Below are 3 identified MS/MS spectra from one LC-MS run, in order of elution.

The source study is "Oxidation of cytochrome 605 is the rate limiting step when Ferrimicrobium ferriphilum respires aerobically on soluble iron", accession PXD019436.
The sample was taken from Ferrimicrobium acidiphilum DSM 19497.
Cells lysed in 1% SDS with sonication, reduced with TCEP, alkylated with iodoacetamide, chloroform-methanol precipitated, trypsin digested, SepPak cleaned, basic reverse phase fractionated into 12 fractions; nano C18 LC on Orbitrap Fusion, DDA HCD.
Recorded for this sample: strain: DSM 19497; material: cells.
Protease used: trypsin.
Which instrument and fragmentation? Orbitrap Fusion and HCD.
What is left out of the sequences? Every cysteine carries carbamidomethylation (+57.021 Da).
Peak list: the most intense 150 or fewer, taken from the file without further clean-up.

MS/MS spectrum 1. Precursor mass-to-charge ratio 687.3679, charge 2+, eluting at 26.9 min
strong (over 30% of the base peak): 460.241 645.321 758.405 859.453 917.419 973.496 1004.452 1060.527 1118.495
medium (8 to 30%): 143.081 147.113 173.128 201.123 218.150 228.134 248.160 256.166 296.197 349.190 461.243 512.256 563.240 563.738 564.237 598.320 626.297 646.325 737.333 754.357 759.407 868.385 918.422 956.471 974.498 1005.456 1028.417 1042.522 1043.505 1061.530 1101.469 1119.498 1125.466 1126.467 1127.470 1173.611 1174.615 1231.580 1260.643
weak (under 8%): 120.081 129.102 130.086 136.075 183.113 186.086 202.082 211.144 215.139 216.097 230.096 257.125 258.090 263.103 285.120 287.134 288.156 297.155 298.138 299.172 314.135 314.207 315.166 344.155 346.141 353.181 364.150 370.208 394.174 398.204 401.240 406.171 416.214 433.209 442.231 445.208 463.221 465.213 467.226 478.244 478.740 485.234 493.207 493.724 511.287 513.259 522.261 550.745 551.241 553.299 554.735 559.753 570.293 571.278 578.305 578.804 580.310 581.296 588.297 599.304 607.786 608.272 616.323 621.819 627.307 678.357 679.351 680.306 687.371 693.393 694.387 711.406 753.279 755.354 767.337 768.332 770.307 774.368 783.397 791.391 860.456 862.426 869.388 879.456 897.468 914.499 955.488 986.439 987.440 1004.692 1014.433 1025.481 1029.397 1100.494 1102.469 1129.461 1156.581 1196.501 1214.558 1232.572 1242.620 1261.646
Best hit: LSLSNTIGQPDTK
Estimated probability: 99%
Runners-up: none
Peak identities: y1-H2O 129.10 | y1-NH3 130.09 | y1 147.11 | a2 173.13 | b2-H2O 183.11 | internal-GQ 186.09 | b2 201.12 | internal-SN 202.08 | internal-TI 215.14 | internal-NT 216.10 | y2 248.16 | internal-SLS 288.16 | b3-H2O 296.20 | internal-LSN-H2O 297.16 | internal-IGQ 299.17 | internal-PDT 314.14 | b3 314.21 | internal-LSN 315.17 | b4 401.24 | internal-LSNT 416.21 | y4-H2O 442.23 | y4 460.24 | y4 M+1 461.24 | y9-H2O++ 478.24 | y9-NH3++ 478.74 | y5-H2O 570.29 | y5-NH3 571.28 | y11-H2O++ 578.31 | y11-H2O++ M+1 578.80 | y5 588.30 | b6-H2O 598.32 | b6-NH3 599.30 | y12-H2O++ 621.82 | y6 645.32 | y6 M+1 646.33 | parent-H2O++ 678.36 | parent++ 687.37 | b7-H2O 711.41 | y7 758.41 | y7 M+1 759.41 | y8 859.45 | y8 M+1 860.46 | b9-NH3 897.47 | b9 914.50 | y9-H2O 955.49 | y9-NH3 956.47 | y9 973.50 | y9 M+1 974.50 | y10-H2O 1042.52 | y10-NH3 1043.51 | y10 1060.53 | y10 M+1 1061.53 | y11-NH3 1156.58 | y11 1173.61 | y11 M+1 1174.62 | y12 1260.64 | y12 M+1 1261.65

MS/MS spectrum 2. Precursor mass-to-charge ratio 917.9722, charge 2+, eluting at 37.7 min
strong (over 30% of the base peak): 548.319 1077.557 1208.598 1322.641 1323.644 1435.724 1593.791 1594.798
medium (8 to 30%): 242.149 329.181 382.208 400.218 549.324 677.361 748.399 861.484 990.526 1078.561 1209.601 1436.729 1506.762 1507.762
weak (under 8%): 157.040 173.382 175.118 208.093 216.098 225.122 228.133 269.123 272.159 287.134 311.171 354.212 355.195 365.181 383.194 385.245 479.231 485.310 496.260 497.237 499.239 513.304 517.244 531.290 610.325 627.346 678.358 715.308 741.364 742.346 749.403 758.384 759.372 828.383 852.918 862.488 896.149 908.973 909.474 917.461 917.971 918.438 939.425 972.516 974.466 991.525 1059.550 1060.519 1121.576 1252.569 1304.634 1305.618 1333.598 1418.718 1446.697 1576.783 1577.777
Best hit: LQSAINMSELAEPYIR
Estimated probability: 99%
Runners-up: none
Peak identities: y1 175.12 | internal-QS 216.10 | b2-NH3 225.12 | internal-IN 228.13 | b2 242.15 | internal-QSA-H2O 269.12 | internal-SAI 272.16 | internal-QSA 287.13 | b3-H2O 311.17 | b3 329.18 | b4-H2O 382.21 | b4-NH3 383.19 | b4 400.22 | a5 485.31 | b5 513.30 | y4-NH3 531.29 | y4 548.32 | y4 M+1 549.32 | b6-NH3 610.33 | b6 627.35 | y5 677.36 | y5 M+1 678.36 | b7-NH3 741.36 | y6 748.40 | y6 M+1 749.40 | b7 758.38 | y15-NH3++ 852.92 | y7 861.48 | y7 M+1 862.49 | parent-H2O++ 908.97 | parent-H2O++ M+1 909.47 | parent++ 917.97 | y8-H2O 972.52 | b9 974.47 | y8 990.53 | y8 M+1 991.53 | y9-H2O 1059.55 | y9 1077.56 | y9 M+1 1078.56 | y10 1208.60 | y10 M+1 1209.60 | y11-H2O 1304.63 | y11-NH3 1305.62 | y11 1322.64 | y11 M+1 1323.64 | y12 1435.72 | y12 M+1 1436.73 | y13 1506.76 | y13 M+1 1507.76 | y14 1593.79 | y14 M+1 1594.80

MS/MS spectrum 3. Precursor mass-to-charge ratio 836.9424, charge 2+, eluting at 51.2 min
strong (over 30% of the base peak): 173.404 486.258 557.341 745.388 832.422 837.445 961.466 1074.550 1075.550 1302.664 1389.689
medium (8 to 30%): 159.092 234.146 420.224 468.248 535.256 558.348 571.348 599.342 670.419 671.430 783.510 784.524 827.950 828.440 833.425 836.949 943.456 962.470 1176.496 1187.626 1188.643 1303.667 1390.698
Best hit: LGLSDLLESPIDWSK
Estimated probability: 99%
Runners-up: none
Peak identities: imm(W) 159.09 | y2 234.15 | y3 420.22 | b5-H2O 468.25 | b5 486.26 | y4 535.26 | a6 571.35 | b6 599.34 | y6 745.39 | parent-H2O++ 827.95 | parent-NH3++ 828.44 | y7 832.42 | y7 M+1 833.43 | parent++ 836.95 | parent++ M+1 837.45 | y8-H2O 943.46 | y8 961.47 | y8 M+1 962.47 | y9 1074.55 | y9 M+1 1075.55 | y10 1187.63 | y11 1302.66 | y11 M+1 1303.67 | y12 1389.69 | y12 M+1 1390.70